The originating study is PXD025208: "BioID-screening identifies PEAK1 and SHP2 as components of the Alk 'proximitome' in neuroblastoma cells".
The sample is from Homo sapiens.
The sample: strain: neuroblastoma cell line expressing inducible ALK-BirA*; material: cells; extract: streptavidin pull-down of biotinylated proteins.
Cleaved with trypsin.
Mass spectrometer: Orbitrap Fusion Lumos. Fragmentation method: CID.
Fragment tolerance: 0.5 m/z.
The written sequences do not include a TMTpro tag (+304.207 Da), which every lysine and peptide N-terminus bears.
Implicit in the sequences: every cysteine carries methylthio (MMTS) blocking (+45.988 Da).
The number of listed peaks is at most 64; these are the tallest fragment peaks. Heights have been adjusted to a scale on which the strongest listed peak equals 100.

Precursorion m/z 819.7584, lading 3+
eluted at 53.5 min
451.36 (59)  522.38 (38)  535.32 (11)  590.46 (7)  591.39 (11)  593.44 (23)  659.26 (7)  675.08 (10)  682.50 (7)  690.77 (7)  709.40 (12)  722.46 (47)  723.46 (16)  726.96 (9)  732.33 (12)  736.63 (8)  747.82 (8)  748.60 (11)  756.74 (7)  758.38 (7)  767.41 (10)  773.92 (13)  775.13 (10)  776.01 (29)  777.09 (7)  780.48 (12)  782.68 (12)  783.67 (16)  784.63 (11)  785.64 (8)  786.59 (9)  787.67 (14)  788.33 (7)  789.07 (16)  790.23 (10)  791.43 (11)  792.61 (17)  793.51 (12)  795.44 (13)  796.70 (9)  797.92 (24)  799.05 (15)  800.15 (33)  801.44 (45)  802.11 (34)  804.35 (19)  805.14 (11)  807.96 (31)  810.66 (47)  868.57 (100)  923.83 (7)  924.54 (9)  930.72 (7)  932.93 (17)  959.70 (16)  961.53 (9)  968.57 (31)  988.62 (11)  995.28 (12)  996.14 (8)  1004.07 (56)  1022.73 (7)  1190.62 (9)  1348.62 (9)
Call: ETPENLSN(+0.98)GTSSNVEAAK [90%] or ETPEN(+0.98)LSNGTSSNVEAAK [5%]
Modified residues: deamidation on N8 | Mass error: +0.2 ppm | Share of listed intensity explained: 43% | Taxon: Homo sapiens | Order not fixed by the main ion series: E1-T2, P3-L6, S7-N8, G9-T10, S12-V14
Ions assigned, taking the likeliest candidate:
  451.36 y1
  522.38 y2
  535.32 b2
  593.44 y3
  675.08 b10++
  709.40 b11-H2O++
  722.46 y4
  723.46 y4 iso1
  868.57 b14++
  923.83 b15-H2O++
  932.93 b15++
  959.70 b16-H2O++
  968.57 b16++
  988.62 b6
  995.28 b17-H2O++
  1004.07 b17++
  1022.73 y7
  1190.62 b8
  1348.62 b10